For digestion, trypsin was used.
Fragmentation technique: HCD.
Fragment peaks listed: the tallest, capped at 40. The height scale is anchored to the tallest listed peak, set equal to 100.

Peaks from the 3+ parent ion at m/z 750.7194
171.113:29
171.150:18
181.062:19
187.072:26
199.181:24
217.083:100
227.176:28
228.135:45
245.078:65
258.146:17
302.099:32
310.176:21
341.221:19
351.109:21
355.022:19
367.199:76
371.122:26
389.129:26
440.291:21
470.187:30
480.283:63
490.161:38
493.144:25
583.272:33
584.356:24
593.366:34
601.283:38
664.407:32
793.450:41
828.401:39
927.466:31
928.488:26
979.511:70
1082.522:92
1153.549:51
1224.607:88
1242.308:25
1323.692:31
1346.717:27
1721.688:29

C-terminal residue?
Lysine, symbol K.

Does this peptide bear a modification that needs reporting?
None.

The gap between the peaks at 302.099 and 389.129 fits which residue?
Observed difference: 87.030. Matching residue: serine (S). Residue mass: 87.032.

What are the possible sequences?
DEGSVLVQVVAACGEEAILGYK (very strong)

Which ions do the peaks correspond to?
171.113,int(VA)
187.072,int(EG)
199.181,int(IL-CO)
217.083,a2
227.176,int(IL)
228.135,int(VQ)
245.078,b2
302.099,b3
310.176,y2
341.221,int(LVQ)
367.199,y3
371.122,b4-H2O
389.129,b4
440.291,int(VLVQ)
470.187,b5-H2O
480.283,y4
583.272,b6-H2O
593.366,y5
601.283,b6
664.407,y6
793.450,y7
828.401,b8
927.466,b9
979.511,y9
1082.522,y10
1153.549,y11
1224.607,y12